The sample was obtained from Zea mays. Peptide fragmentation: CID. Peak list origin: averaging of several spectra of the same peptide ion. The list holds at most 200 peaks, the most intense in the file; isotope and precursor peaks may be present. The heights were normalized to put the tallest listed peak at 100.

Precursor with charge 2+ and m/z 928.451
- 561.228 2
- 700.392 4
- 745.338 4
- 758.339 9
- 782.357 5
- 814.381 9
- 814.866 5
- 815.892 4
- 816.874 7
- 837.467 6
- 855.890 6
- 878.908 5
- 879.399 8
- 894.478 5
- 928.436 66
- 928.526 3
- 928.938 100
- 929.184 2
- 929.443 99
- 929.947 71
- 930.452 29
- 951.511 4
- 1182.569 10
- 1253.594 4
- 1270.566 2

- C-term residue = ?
  K (lysine).

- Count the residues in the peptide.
  Number of residues: 17.

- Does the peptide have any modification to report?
  Yes: carbamidomethylation on C5 and carbamidomethylation on C8.

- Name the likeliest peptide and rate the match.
  #1 VEITC[+57.0215]AAC[+57.0215]GGHLGHVFK	0.99

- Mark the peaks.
  y6 700.392; y7 837.467; y8 894.478; y9 951.511; y11 1182.569; y12 1253.594; y15++ 814.381; y16++ 878.908; b7 745.338; p++ 928.436; y16++ isotope 879.399; p++ isotope 928.938; p++ 2nd isotope 929.443; p++ 3rd isotope 929.947

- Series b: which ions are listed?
  b7.

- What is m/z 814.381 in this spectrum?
  Identity of m/z 814.381: y15++ - the last 15 residues (ITCAACGGHLGHVFK), charge 2+.